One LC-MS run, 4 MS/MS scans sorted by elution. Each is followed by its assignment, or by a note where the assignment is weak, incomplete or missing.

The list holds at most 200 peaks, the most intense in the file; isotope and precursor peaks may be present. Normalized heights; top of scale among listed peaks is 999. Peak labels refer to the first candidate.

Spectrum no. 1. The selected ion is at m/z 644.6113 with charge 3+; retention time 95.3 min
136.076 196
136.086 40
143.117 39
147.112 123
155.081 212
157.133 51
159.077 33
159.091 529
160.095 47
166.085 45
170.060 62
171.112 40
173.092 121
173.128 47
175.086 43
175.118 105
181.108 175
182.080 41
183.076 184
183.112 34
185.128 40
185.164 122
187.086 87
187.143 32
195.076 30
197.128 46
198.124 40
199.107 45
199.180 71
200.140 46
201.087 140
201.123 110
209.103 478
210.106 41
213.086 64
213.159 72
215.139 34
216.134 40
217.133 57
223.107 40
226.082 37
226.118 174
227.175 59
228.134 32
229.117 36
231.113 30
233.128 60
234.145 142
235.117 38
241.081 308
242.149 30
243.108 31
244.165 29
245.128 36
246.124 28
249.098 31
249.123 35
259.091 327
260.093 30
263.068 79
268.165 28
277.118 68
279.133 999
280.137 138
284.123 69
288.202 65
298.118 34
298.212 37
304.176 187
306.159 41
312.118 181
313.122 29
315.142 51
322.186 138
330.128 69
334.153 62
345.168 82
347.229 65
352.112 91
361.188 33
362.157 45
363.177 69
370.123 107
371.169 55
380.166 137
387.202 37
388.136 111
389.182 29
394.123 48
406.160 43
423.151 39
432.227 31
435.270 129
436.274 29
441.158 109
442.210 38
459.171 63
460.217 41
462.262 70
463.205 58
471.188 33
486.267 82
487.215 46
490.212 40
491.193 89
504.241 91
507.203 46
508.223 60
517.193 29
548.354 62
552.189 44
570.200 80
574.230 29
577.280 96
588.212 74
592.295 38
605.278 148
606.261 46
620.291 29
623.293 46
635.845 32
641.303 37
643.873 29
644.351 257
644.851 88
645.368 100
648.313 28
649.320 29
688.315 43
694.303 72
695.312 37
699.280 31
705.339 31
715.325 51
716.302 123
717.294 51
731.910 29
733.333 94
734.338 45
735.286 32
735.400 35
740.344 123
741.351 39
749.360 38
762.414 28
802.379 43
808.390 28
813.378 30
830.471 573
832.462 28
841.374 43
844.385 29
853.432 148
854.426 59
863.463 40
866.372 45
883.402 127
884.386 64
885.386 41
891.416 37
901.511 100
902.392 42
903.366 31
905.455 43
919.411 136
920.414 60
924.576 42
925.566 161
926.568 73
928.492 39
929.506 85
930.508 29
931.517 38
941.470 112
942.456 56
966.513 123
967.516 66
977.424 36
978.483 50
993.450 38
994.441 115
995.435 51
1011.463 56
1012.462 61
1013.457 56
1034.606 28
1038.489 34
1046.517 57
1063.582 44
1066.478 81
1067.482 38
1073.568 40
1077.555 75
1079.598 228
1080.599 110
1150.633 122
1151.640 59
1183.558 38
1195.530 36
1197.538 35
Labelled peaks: {"136.08": "immonium Y", "159.09": "immonium W", "160.10": "immonium W 13C", "173.09": "a2", "182.08": "y1", "183.08": "b2-H2O", "201.09": "b2", "279.13": "y2", "280.14": "y2 13C", "312.12": "b3-H2O", "313.12": "b3-H2O 13C", "330.13": "b3", "363.18": "int QHP", "370.12": "int EEE-H2O", "371.17": "int QNQ", "380.17": "int NQH", "388.14": "int EEE", "389.18": "y3-H2O", "406.16": "int EEF", "441.16": "b4-H2O", "442.21": "y7 2+", "459.17": "b4", "487.22": "y4-NH3", "504.24": "y4", "508.22": "int QNQH", "570.20": "b5-H2O", "588.21": "b5", "641.30": "y5", "735.29": "b6", "866.37": "y13 2+", "883.40": "y7", "994.44": "y8-NH3", "1011.46": "y8", "1012.46": "y8 13C", "1013.46": "y8 13C2", "1197.54": "y9"}
Interpretation: EAEEEFWQNQHPQPY
Certainty: secure
Could also be: none found
Formula: C87H114N22O29; Bond coverage: 11 of 14

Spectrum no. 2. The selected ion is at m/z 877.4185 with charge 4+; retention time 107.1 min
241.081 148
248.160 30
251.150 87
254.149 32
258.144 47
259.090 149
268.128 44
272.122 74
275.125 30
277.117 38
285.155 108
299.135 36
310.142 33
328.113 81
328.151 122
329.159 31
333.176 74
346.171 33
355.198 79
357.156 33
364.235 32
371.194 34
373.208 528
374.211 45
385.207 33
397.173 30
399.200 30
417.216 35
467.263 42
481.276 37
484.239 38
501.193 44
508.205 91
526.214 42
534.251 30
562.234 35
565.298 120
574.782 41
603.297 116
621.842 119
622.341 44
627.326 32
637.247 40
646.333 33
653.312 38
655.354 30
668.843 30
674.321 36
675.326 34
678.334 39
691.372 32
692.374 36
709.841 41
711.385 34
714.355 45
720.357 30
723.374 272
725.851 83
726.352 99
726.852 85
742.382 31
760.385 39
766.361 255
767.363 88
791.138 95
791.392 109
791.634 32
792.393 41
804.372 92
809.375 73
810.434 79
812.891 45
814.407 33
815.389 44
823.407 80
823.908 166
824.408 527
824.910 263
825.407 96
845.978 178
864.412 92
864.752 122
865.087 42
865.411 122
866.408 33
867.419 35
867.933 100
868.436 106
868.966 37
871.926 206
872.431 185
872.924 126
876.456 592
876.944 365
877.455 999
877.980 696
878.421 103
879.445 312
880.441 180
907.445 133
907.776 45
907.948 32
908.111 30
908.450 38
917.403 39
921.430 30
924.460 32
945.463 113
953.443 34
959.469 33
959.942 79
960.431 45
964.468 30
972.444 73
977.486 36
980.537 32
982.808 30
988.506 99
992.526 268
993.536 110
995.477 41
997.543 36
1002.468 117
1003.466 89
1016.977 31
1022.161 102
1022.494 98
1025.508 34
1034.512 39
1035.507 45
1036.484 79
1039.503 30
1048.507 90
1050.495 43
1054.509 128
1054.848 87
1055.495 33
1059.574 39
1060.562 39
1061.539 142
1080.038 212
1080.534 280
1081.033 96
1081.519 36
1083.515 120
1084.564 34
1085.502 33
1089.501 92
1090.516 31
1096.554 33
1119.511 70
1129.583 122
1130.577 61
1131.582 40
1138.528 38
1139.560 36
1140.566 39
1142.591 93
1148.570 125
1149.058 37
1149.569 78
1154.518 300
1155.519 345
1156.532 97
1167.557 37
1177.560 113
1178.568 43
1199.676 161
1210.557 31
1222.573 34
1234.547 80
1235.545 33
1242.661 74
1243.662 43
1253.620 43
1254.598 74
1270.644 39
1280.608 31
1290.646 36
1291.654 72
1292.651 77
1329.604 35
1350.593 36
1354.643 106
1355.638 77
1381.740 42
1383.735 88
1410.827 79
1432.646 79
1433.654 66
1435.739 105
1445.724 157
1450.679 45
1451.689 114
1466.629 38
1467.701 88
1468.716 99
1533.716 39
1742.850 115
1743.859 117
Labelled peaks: {"241.08": "b2-H2O", "258.14": "y2-H2O", "259.09": "b2", "299.14": "int PNS", "328.11": "b3-H2O", "328.15": "int PTE", "355.20": "y3-H2O", "364.24": "int IHL", "373.21": "y3", "374.21": "y3 13C", "484.24": "y4-H2O", "501.19": "int PNSSD", "526.21": "b5-H2O", "565.30": "y9 2+", "603.30": "y5", "621.84": "y10 2+", "622.34": "y10 2+ 13C", "714.36": "y12-NH3 2+", "720.36": "y19 3+", "766.36": "y6", "767.36": "y6 13C", "814.41": "y14-H2O 2+", "823.41": "y14 2+", "823.91": "y14 2+ 13C", "864.41": "y23 3+", "864.75": "y23 3+ 13C", "865.09": "y23 3+ 13C2", "871.93": "y15 2+", "872.43": "y15 2+ 13C", "879.45": "y7", "880.44": "y7 13C", "907.45": "y16 2+", "907.95": "y16 2+ 13C", "908.45": "y16 2+ 13C2", "992.53": "y8", "993.54": "y8 13C", "1080.04": "y19 2+", "1080.53": "y19 2+ 13C", "1081.03": "y19 2+ 13C2", "1129.58": "y9", "1130.58": "y9 13C", "1131.58": "y9 13C2", "1139.56": "y20-H2O 2+", "1148.57": "y20 2+", "1242.66": "y10", "1243.66": "y10 13C", "1742.85": "y15", "1743.86": "y15 13C"}
Interpretation: EESPTELESAHHPFTAPNSSDIHLLYTEPEK isolated at M+1
Certainty: probable
Could also be: none found
Formula: C154H229N39O55; Bond coverage: 14 of 30

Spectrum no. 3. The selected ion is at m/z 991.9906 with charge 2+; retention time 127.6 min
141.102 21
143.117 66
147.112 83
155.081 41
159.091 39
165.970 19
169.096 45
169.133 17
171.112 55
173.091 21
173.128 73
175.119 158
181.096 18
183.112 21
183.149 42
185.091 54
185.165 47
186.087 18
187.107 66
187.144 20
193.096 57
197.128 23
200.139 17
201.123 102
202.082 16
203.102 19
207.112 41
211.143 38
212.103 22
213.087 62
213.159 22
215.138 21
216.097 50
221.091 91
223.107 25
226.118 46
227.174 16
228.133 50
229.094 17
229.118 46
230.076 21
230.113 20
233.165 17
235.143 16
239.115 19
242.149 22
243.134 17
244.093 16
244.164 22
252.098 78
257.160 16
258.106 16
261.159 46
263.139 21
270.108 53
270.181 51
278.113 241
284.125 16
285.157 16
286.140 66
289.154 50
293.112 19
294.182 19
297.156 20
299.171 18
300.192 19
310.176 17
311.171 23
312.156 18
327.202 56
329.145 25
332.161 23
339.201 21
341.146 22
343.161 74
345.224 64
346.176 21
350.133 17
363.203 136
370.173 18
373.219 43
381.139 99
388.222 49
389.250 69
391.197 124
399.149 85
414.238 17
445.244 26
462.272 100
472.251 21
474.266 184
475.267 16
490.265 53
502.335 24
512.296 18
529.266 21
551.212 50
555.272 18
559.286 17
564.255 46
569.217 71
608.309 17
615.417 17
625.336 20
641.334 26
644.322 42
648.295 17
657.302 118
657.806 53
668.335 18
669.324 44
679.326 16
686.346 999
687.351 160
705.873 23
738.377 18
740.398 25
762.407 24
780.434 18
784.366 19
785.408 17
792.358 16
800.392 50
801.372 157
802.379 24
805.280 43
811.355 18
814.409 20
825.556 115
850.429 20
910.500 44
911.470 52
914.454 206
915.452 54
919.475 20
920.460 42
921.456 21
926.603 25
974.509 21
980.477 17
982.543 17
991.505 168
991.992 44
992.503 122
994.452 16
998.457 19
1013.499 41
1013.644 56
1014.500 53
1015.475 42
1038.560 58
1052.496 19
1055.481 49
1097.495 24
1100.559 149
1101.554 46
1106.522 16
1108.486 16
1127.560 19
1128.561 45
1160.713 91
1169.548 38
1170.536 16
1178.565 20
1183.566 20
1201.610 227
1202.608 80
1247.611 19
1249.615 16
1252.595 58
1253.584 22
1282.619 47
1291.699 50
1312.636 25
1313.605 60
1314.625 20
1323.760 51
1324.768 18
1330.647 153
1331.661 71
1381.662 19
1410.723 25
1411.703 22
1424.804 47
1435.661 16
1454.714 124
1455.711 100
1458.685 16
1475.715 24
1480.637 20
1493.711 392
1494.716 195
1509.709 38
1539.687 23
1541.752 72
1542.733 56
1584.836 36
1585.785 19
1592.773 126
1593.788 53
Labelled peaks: {"143.12": "a2", "147.11": "y1", "171.11": "b2", "200.14": "a3", "228.13": "b3", "294.18": "y2", "343.16": "b4", "363.20": "y3-H2O", "529.27": "b6", "608.31": "b7-H2O", "679.33": "y12 2+", "801.37": "y7", "802.38": "y7 13C", "991.99": "prec 2+", "998.46": "y9-NH3", "1015.48": "y9", "1128.56": "y10", "1252.60": "b13-NH3", "1381.66": "b14-NH3", "1454.71": "y13", "1455.71": "y13 13C", "1541.75": "y14"}
Interpretation: LGGDVSPTQIDVSQ[+0.9840]FGSFK
Certainty: favoured
Could also be: none found

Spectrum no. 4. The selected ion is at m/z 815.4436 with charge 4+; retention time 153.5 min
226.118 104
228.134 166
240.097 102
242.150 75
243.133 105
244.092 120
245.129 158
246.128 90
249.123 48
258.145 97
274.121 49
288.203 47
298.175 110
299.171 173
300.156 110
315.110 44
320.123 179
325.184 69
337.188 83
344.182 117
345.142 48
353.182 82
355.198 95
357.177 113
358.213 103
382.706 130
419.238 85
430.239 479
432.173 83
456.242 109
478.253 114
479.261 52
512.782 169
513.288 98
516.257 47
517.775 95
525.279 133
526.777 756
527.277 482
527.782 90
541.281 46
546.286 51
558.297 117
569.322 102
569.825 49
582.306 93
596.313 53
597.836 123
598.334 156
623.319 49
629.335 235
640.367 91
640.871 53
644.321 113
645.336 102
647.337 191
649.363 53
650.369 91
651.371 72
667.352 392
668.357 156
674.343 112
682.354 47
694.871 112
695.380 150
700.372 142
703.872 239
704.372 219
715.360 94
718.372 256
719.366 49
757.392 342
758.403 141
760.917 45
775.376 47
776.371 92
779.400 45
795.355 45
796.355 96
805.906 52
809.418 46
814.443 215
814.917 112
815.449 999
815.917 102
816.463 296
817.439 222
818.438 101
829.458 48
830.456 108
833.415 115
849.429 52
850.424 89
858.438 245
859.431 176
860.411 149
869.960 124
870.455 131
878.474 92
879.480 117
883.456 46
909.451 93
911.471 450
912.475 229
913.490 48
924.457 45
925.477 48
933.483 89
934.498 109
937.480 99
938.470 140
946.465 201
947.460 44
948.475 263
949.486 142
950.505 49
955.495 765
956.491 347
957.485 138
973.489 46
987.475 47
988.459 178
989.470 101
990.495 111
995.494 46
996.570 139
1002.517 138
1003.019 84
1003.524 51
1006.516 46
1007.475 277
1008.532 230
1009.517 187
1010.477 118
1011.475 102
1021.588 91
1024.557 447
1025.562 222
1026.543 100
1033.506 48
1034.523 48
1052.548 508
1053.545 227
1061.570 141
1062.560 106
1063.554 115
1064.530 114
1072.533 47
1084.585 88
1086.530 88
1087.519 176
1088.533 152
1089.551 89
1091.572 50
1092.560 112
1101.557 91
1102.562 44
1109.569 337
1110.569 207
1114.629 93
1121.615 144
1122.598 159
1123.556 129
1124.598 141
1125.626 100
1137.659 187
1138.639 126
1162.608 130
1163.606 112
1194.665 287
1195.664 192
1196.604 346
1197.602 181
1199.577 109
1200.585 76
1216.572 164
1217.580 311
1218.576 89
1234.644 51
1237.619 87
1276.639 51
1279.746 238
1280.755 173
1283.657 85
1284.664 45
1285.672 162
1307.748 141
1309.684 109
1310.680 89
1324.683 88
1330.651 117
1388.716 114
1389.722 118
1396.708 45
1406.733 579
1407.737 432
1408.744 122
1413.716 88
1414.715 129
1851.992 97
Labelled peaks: {"226.12": "int QP", "243.13": "int EL", "244.09": "int NE", "245.13": "int PF", "258.15": "int GLS", "298.18": "int PLS", "345.14": "int TNE", "353.18": "int GPPT", "355.20": "int PLSG", "357.18": "int NEL", "358.21": "int PFL", "382.71": "b8 2+", "430.24": "y4", "432.17": "int STNE", "456.24": "b9 2+", "478.25": "y10 2+", "512.78": "b10 2+", "513.29": "b10 2+ 13C", "517.78": "y11-H2O 2+", "525.28": "b5", "526.78": "y11 2+", "527.28": "y11 2+ 13C", "527.78": "y11 2+ 13C2", "546.29": "y12-H2O 2+", "558.30": "y5", "569.32": "b11 2+", "569.83": "b11 2+ 13C", "596.31": "b6", "597.84": "b12 2+", "598.33": "b12 2+ 13C", "629.34": "y6", "667.35": "b7", "668.36": "b7 13C", "694.87": "y15-H2O 2+", "700.37": "y7", "703.87": "y15 2+", "704.37": "y15 2+ 13C", "757.39": "y8", "858.44": "y9", "869.96": "b17 2+", "870.46": "b17 2+ 13C", "911.47": "b9", "912.48": "b9 13C", "937.48": "y10-H2O", "938.47": "y10-NH3", "955.50": "y10", "956.49": "y10 13C", "1024.56": "b10", "1025.56": "b10 13C", "1052.55": "y11", "1053.55": "y11 13C", "1109.57": "y12", "1110.57": "y12 13C", "1194.67": "b12", "1195.66": "b12 13C", "1196.60": "y13", "1197.60": "y13 13C", "1279.75": "a13", "1280.76": "a13 13C", "1307.75": "b13", "1309.68": "y14", "1310.68": "y14 13C", "1388.72": "y15-H2O", "1389.72": "y15-NH3", "1406.73": "y15", "1407.74": "y15 13C", "1408.74": "y15 13C2", "1851.99": "b18"}
Interpretation: VRGPDAAPFLLGLSTNELPLSGPPTGAAQPSAR isolated at M+1
Certainty: secure
Could also be: none found
Formula: C144H233N41O45; Bond coverage: 22 of 32

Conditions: Taxonomy: Mus musculus. Sample details: genotype: wild type. Proteolysis was carried out with trypsin. Instrument: Q Exactive Plus, HCD.